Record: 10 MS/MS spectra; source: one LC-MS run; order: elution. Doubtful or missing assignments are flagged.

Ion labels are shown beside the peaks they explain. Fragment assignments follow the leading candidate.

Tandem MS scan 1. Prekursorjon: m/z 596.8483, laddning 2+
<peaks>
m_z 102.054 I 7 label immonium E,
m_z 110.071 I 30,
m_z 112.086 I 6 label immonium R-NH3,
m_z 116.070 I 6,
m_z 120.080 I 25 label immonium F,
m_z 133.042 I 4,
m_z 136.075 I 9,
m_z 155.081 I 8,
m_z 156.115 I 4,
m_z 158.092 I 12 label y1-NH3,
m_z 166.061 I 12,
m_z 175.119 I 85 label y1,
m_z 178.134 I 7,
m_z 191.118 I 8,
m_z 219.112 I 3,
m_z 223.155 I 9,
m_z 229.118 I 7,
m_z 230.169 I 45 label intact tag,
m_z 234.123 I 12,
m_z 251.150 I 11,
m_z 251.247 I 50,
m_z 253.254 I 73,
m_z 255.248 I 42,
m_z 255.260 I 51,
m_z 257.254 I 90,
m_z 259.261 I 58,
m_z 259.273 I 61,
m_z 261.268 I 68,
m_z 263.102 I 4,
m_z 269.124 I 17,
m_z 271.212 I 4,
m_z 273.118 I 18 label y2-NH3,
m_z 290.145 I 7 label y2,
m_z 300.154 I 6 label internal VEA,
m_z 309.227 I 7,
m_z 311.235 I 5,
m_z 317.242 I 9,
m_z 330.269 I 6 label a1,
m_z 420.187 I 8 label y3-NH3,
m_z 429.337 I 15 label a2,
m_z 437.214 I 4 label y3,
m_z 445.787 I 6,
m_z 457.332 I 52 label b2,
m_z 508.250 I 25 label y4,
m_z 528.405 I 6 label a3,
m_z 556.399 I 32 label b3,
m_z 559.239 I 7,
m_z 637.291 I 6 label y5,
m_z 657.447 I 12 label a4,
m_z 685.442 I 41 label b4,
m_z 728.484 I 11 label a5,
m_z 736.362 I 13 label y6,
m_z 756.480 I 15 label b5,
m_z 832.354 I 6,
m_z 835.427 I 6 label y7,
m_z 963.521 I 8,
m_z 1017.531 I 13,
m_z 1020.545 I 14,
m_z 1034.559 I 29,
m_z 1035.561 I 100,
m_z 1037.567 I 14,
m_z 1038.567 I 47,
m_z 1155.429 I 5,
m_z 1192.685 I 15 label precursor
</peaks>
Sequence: K(tmt)VVEAFDR [0.90]; (tmt)-KVVEAFDR [0.05]
Error: +0.5 ppm
Species: Mytilus galloprovincialis
Precursor neutral mass: 1191.682 Da

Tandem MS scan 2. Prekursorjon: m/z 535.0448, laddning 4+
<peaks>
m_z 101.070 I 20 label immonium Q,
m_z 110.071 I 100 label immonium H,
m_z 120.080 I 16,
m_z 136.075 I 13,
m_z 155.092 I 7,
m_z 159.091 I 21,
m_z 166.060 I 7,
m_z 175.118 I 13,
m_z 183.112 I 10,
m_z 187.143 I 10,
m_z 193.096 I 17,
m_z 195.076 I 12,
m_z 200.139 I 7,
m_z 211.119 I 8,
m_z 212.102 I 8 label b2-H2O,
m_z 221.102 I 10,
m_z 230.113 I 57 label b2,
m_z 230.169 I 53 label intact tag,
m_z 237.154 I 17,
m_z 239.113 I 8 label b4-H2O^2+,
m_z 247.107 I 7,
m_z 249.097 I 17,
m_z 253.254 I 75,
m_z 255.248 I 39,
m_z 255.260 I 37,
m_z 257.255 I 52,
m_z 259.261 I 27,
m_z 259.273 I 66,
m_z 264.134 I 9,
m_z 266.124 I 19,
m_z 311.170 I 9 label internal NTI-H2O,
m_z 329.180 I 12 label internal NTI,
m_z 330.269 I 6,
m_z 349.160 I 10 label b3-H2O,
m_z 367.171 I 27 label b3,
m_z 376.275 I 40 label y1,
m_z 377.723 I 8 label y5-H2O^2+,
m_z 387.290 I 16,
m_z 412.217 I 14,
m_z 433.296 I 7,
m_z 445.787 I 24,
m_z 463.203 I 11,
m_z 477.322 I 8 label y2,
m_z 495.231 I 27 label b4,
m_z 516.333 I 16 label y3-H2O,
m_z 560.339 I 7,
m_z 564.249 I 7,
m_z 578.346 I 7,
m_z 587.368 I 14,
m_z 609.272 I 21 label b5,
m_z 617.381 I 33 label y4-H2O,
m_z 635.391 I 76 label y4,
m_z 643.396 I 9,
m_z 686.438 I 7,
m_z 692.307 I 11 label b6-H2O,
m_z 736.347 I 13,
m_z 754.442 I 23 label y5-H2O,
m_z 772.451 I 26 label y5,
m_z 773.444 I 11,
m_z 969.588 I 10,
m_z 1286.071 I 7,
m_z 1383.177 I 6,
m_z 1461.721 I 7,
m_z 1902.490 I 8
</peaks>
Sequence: TQHQNTITQVTIHTGTK(tmt) [0.99]
Error: +0.5 ppm
Species: Mytilus galloprovincialis
Precursor neutral mass: 2136.150 Da

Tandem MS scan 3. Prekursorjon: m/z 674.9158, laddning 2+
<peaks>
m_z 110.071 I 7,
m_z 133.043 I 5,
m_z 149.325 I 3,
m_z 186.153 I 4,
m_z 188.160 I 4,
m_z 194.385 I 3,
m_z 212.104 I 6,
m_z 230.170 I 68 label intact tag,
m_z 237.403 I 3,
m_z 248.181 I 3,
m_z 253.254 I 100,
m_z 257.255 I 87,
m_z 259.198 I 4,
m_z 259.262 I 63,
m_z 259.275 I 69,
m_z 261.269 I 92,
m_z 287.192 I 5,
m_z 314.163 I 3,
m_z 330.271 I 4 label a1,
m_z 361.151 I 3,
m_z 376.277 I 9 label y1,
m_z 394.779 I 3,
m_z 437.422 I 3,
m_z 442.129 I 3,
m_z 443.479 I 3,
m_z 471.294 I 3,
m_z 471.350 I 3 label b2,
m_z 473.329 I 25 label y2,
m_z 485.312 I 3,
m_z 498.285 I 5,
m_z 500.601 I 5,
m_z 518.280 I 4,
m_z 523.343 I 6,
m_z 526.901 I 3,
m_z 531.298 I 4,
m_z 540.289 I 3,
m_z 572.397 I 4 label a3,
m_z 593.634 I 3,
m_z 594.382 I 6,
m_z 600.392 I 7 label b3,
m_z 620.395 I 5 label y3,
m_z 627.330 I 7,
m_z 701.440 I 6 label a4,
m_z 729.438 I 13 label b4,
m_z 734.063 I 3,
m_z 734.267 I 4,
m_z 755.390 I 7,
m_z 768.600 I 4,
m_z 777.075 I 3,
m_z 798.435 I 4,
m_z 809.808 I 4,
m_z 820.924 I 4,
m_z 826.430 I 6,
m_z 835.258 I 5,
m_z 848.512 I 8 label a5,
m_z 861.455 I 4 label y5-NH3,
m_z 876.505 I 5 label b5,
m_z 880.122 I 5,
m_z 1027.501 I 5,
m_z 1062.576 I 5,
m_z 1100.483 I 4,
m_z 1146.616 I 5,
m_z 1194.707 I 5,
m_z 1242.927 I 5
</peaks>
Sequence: K(tmt)LEEFPK(tmt) [0.65]; something unlisted [0.35]
Precursor neutral mass: 1347.817 Da

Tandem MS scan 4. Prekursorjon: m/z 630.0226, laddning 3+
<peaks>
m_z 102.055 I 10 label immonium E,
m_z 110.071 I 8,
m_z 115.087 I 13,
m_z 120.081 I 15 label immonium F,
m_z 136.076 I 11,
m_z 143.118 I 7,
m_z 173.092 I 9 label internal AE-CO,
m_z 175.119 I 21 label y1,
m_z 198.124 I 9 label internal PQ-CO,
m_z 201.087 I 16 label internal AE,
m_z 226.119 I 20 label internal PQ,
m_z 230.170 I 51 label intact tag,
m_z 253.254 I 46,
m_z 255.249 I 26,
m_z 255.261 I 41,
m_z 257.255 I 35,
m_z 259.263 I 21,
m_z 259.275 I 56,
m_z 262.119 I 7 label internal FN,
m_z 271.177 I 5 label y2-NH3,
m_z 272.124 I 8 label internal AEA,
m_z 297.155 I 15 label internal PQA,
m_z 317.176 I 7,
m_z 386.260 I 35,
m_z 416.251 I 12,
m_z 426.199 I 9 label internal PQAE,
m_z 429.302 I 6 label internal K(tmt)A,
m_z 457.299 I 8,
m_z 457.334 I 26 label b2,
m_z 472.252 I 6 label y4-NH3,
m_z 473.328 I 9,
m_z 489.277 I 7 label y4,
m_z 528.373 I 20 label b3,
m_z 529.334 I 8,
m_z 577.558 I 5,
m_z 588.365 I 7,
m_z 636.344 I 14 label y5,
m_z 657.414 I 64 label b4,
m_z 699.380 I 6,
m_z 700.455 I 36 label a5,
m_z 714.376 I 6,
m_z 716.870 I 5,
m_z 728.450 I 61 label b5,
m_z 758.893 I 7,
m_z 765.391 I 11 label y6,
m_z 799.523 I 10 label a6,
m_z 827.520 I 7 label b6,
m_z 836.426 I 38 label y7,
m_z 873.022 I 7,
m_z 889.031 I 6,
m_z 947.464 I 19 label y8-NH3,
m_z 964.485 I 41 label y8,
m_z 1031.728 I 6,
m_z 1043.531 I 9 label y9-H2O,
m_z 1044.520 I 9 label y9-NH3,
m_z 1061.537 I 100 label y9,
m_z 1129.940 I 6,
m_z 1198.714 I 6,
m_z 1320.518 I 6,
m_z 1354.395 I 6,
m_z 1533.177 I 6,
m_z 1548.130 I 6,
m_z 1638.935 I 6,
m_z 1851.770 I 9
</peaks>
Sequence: VK(tmt)AEAVPQAEFNSLR [0.99]
Error: +2.3 ppm
Species: Mytilus galloprovincialis
Precursor neutral mass: 1887.046 Da

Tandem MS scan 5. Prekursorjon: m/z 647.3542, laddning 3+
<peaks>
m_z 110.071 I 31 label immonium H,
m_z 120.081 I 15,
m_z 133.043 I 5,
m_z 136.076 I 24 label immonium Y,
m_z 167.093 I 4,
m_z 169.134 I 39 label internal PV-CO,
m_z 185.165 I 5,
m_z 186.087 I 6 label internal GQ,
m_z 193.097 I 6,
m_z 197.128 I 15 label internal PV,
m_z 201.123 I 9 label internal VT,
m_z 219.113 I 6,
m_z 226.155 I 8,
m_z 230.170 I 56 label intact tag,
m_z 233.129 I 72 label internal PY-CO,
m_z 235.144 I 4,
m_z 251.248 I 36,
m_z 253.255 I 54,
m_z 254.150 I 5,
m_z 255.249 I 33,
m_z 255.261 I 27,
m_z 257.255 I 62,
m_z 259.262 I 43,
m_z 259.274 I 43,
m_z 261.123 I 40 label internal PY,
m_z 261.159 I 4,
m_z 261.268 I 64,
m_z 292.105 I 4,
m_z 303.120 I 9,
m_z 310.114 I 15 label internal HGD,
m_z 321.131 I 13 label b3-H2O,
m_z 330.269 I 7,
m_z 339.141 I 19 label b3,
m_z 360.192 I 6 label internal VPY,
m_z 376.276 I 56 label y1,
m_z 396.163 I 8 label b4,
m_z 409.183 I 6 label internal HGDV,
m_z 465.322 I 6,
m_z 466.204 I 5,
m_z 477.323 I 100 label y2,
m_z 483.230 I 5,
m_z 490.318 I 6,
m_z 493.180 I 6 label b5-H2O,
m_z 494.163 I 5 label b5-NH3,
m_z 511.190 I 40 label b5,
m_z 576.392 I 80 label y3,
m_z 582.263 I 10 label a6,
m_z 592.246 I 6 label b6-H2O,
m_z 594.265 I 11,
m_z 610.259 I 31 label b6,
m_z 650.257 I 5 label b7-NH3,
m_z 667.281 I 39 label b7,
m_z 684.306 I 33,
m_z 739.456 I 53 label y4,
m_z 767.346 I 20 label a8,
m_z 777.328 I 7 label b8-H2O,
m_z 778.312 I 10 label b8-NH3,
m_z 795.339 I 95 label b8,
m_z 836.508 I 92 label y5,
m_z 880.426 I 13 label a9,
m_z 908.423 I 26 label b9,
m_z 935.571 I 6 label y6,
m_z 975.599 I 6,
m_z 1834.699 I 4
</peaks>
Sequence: NSHGDVGQIPVPYVTK(tmt) [0.99]
Error: +2.1 ppm
Species: Mytilus galloprovincialis
Precursor neutral mass: 1939.041 Da

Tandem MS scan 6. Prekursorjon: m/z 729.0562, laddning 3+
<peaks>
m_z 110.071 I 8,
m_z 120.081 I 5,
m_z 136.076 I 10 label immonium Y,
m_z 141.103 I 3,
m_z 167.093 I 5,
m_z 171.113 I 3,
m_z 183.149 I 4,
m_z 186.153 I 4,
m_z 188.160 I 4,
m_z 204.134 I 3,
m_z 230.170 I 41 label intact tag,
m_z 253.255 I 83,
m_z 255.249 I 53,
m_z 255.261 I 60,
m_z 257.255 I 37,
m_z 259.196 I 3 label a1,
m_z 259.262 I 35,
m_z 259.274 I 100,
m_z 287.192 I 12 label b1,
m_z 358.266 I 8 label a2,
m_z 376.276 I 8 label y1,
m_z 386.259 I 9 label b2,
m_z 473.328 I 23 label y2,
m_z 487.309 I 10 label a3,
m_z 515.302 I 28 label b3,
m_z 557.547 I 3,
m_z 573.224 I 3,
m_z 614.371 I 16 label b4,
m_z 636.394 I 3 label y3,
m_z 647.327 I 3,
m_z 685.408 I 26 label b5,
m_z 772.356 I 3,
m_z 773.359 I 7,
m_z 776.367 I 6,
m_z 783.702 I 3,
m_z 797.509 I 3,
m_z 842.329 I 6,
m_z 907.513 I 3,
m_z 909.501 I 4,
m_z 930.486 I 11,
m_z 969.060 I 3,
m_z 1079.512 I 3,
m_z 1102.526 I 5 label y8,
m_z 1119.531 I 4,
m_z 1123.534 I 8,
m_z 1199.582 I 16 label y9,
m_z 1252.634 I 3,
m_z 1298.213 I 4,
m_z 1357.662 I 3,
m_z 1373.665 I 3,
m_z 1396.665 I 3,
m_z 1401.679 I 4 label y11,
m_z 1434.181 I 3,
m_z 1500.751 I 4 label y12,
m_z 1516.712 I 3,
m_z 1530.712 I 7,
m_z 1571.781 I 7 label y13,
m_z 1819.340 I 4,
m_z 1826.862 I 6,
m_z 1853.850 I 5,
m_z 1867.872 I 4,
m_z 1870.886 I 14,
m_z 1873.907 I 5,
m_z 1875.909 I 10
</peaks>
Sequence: (tmt)-GVEVAVTTPGDGTNYPK(tmt), carrying a sodium ion in place of a proton (+21.982 Da) at an undetermined site [0.90]
Species: Mytilus galloprovincialis
Precursor neutral mass: 2184.147 Da

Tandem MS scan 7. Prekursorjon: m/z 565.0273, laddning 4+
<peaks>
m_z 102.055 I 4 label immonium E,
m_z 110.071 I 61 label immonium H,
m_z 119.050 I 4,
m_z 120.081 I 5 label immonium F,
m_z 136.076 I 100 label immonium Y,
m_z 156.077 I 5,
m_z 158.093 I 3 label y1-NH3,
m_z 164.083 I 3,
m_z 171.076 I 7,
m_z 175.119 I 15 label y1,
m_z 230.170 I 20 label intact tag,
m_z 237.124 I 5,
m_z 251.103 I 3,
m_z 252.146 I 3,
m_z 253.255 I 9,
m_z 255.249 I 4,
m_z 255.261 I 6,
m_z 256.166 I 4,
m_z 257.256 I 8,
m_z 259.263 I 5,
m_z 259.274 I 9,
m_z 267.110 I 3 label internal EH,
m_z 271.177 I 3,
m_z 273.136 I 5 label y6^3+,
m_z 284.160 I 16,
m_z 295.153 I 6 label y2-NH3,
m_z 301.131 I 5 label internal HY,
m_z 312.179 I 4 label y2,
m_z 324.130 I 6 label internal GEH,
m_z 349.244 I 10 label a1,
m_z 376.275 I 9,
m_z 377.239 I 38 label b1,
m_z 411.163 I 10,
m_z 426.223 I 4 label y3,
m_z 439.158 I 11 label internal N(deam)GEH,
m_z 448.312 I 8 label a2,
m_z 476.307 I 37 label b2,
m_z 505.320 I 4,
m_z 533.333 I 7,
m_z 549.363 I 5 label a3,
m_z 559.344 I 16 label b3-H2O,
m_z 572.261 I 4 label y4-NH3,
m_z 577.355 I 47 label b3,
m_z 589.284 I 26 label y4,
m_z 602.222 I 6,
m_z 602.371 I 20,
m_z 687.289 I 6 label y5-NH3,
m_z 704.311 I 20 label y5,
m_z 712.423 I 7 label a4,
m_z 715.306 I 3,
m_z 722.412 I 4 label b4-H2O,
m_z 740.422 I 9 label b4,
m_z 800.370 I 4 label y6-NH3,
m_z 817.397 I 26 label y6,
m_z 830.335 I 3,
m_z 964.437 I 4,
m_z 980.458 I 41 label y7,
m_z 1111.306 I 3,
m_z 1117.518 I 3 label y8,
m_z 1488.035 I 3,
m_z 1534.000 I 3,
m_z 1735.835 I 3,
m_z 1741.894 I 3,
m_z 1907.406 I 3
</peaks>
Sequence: (tmt)-FVTYVN(deam)GEHYIDYNHR [0.90]
Error: -0.1 ppm
Precursor neutral mass: 2256.080 Da

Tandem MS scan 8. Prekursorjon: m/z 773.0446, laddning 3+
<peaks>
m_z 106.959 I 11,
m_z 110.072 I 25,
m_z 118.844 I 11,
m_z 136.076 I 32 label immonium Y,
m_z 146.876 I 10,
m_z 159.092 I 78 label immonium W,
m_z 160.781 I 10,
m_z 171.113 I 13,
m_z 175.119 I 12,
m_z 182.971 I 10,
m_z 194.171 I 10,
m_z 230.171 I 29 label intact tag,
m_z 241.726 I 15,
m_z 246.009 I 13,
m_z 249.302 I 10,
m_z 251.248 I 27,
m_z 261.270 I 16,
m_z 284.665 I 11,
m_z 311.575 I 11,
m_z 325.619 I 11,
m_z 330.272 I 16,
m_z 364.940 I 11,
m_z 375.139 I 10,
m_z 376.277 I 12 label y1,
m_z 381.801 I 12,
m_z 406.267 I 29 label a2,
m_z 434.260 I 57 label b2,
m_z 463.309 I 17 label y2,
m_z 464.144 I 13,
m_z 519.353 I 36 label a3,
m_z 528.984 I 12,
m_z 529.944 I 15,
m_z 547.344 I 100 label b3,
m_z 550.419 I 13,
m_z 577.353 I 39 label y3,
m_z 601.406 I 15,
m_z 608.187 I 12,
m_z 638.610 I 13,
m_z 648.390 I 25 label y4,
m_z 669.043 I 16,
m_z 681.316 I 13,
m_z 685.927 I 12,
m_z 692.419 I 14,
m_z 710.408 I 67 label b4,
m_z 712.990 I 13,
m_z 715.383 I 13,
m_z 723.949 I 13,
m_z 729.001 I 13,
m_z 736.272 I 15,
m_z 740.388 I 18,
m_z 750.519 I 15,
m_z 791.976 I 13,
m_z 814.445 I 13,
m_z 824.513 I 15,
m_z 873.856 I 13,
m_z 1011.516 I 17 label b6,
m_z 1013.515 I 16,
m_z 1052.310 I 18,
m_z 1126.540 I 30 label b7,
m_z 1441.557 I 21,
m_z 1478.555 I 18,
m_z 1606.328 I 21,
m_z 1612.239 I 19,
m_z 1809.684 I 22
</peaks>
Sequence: (tmt)-GFIYWDDEDNANANSK(tmt) [0.99]
Error: +2.4 ppm
Precursor neutral mass: 2316.112 Da
Peptide ends: one end was not made by the enzyme

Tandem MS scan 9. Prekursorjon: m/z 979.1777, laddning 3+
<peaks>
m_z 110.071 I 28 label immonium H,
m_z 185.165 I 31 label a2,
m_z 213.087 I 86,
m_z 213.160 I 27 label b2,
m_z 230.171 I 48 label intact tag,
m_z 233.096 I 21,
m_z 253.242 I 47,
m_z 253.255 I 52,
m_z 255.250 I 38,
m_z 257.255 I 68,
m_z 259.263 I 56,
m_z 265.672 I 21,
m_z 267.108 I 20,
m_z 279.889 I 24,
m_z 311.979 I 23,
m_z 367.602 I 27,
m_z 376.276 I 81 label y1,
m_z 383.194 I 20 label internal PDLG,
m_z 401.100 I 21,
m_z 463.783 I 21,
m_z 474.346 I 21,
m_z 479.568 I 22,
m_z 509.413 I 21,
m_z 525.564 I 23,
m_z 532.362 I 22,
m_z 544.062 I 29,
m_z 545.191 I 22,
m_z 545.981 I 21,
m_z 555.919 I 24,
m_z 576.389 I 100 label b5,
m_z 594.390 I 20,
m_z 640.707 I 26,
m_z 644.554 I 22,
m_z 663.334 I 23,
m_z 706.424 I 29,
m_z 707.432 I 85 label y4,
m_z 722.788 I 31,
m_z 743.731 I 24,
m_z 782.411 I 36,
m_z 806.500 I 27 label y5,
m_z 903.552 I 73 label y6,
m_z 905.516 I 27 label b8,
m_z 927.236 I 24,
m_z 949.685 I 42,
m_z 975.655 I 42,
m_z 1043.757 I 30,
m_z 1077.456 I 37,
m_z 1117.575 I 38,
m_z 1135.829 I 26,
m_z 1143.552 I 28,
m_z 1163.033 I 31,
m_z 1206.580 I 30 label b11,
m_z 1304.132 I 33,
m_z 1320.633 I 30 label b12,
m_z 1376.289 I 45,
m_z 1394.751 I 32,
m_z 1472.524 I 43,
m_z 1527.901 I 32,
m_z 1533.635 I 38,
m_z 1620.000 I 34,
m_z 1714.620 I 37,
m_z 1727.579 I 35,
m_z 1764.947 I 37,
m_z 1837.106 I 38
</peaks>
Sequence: LVILHEEAEDGNAMPDLGQPVMTVK(tmt) [0.90]
Error: +2.7 ppm
Species: Mytilus galloprovincialis
Precursor neutral mass: 2934.511 Da

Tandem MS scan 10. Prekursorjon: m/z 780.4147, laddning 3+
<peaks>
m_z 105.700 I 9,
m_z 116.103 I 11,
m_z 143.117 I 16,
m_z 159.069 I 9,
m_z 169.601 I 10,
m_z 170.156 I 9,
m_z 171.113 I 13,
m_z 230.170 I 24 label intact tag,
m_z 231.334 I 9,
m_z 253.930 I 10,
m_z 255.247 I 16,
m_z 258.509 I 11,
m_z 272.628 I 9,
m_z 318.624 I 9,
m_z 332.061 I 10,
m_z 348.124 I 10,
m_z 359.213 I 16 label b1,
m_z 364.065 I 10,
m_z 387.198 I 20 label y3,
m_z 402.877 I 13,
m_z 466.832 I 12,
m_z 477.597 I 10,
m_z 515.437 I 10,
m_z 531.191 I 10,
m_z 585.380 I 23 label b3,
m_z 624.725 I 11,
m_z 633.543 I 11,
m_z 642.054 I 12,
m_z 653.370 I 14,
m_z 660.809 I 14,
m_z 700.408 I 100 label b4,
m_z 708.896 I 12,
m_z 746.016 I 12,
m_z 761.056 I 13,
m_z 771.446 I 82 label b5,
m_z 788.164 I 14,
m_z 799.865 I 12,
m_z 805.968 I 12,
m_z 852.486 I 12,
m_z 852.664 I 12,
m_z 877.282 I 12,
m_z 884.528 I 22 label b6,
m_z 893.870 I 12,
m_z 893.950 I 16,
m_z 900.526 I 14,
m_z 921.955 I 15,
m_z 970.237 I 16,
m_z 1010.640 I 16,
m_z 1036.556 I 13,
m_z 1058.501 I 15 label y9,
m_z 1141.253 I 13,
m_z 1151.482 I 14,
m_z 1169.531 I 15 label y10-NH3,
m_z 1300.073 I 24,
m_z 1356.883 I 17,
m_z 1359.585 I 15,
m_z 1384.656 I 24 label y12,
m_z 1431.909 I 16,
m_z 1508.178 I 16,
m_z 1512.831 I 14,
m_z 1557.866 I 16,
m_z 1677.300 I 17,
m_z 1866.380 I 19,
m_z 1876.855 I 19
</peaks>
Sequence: (tmt)-ELIDAIAPTQC(cam)GNLNLPDR [0.90]
Error: +2.9 ppm
Species: Mytilus galloprovincialis
Precursor neutral mass: 2338.222 Da

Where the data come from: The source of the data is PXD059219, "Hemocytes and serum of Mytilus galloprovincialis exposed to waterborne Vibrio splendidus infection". Material from Mytilus galloprovincialis was analysed. Cleaved with trypsin. MS instrument: LTQ Orbitrap Elite.